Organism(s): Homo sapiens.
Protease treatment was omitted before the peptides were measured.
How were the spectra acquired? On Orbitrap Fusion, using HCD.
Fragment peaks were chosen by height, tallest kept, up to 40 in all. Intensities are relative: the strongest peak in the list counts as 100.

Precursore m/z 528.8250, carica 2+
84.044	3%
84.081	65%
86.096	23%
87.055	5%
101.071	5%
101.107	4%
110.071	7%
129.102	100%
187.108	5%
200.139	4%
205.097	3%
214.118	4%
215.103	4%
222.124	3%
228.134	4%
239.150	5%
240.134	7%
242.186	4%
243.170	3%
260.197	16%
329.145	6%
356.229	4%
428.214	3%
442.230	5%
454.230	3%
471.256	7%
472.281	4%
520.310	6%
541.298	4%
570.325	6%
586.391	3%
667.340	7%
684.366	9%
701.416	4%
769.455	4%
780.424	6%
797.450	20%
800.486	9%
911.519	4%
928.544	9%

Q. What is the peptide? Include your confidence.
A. KQVDVNIKL, 99%

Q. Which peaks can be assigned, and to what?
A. [(84.044, "Imm-Q-NH3"), (84.081, "Imm-K-NH3"), (86.096, "Imm-L/I"), (87.055, "Imm-N"), (101.071, "Imm-Q"), (101.107, "a1"), (239.150, "b2-H2O"), (240.134, "b2-NH3"), (242.186, "y2-H2O"), (243.170, "y2-NH3"), (260.197, "y2"), (329.145, "int DVN"), (356.229, "b3"), (428.214, "int VDVN"), (442.230, "int QVDV"), (454.230, "b4-NH3"), (471.256, "b4"), (520.310, "parent-NH3++"), (570.325, "b5"), (586.391, "y5"), (667.340, "b6-NH3"), (684.366, "b6"), (701.416, "y6"), (769.455, "a7"), (780.424, "b7-NH3"), (797.450, "b7"), (800.486, "y7"), (911.519, "y8-NH3"), (928.544, "y8")]

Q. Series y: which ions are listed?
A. y2, y5, y6, y7 and y8.

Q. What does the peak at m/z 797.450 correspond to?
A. Ion b7 is the peak at m/z 797.450: the first 7 residues (KQVDVNI), charge 1+.